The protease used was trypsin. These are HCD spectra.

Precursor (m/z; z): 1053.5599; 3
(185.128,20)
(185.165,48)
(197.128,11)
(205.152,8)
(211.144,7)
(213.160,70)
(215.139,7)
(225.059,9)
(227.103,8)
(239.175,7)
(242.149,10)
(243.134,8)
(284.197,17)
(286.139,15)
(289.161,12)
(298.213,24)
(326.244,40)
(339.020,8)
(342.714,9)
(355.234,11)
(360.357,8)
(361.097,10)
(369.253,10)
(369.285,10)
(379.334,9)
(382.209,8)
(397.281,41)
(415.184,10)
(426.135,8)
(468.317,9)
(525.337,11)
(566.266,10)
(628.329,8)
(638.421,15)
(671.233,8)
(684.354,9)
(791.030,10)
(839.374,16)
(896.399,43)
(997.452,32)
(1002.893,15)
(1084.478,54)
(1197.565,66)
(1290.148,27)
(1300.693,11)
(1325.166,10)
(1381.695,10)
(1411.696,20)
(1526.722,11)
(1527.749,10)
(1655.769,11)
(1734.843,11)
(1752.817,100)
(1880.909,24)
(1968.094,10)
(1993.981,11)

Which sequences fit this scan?
LVLAIAGLEEGVIKPEDTIISTGSWNYGGR (almost certain, 99%)

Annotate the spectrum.
185.128 LA internal
185.165 a2
197.128 TI-H2O internal
213.160 b2
215.139 TI internal
227.103 PE internal
242.149 IAG internal
243.134 LE internal
284.197 VLA internal
286.139 EGV internal
289.161 y3
298.213 LAI internal
326.244 b3
355.234 IAGL internal
369.285 a4
397.281 b4
415.184 EEGV internal
566.266 y5
638.421 b7
839.374 y7
896.399 y8
997.452 y9
1084.478 y10
1197.565 y11
1325.166 y25^2+
1381.695 y26^2+
1411.696 y13
1526.722 y14
1655.769 y15
1752.817 y16
1880.909 y17
1993.981 y18

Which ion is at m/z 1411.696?
The identity of the m/z 1411.696 peak is y13: the last 13 residues (TIISTGSWNYGGR), charge 1+.